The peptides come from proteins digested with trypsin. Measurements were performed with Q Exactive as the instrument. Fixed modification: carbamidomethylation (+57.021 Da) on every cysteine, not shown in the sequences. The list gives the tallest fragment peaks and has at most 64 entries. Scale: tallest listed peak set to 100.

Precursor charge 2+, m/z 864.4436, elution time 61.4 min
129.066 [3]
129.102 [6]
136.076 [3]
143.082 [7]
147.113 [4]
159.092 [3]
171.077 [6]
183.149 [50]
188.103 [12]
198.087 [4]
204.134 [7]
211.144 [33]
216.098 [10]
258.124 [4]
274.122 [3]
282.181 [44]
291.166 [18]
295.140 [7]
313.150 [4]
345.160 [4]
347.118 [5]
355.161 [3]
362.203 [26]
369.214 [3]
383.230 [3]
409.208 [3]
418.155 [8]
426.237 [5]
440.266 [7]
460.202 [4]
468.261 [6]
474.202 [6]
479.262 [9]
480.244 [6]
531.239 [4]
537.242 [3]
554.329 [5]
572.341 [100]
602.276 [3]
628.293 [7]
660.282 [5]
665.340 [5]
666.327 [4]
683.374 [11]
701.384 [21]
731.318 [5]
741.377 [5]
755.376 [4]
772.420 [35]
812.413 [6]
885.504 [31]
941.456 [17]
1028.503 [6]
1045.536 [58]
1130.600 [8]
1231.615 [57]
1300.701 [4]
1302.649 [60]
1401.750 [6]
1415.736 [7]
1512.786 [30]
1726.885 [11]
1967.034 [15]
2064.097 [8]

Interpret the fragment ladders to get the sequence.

At charge 2+, a precursor m/z of 864.4436 gives a neutral mass of 1726.873 Da.

y ions in order from the C-terminus, measured from water plus a proton (19.018):
y1 147.113: +128.095 = K
y2 204.134: +57.021 = G
y3 291.166: +87.032 = S
y4 362.203: +71.037 = A
y6 572.341: +210.138 = perhaps L/I + P (order unknown)
y7 701.384: +129.043 = E
y8 772.420: +71.036 = A
y9 885.504: +113.084 = L/I
y10 1045.536: +160.032 = C(+57.02)
y11 1231.615: +186.079 = W
y12 1302.649: +71.034 = A
y13 1415.736: +113.087 = L/I
y14 1512.786: +97.050 = P
MH+ exceeds the last y ion by 215.09, corresponding to perhaps N + T, or Q + S (order unknown)

With a proton (1.007) as the starting point, the b ladder from the N-terminus reads:
b2 216.098: +215.091 = perhaps N + T, or Q + S (order unknown)
b3 313.150: +97.052 = P
b4 426.237: +113.087 = L/I

So far the sequence reads (215.091 Da)PLAWCLAE(210.138 Da)ASGK, with masses in place of the unread parts. L is written for L/I.

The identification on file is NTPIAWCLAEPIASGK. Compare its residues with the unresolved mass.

215.091: NT, 215.091 by calculation
210.138: PI, 210.137 by calculation
Whole peptide: calculated 1726.871 Da, measured 1726.873.

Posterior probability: 99%
Annotation: 147.113: y_1; 204.134: y_2; 291.166: y_3; 362.203: y_4; 572.341: y_6; 701.384: y_7; 772.420: y_8; 885.504: y_9; 1045.536: y_10; 1231.615: y_11; 1302.649: y_12; 1415.736: y_13; 1512.786: y_14; 216.098: b_2; 313.150: b_3; 426.237: b_4; 129.102: y_1-H2O; 554.329: y_6-H2O; 683.374: y_7-H2O; 1028.503: y_10-NH3; 198.087: b_2-H2O; 295.140: b_3-H2O; 409.208: b_4-NH3; 479.262: b_5-H2O; 480.244: b_5-NH3; 665.340: b_6-H2O; 666.327: b_6-NH3; 188.103: a_2; 183.149: internal-PI-CO; 211.144: internal-PI; 258.124: internal-AW; 274.122: internal-CL; 282.181: internal-PIA; 345.160: internal-CLA; 347.118: internal-WC; 369.214: internal-PIAS; 383.230: internal-TPIA; 418.155: internal-AWC; 460.202: internal-WCL; 468.261: internal-PIAW; 474.202: internal-CLAE; 531.239: internal-IAWC; 628.293: internal-PIAWC; 741.377: internal-PIAWCL; 159.092: imm. W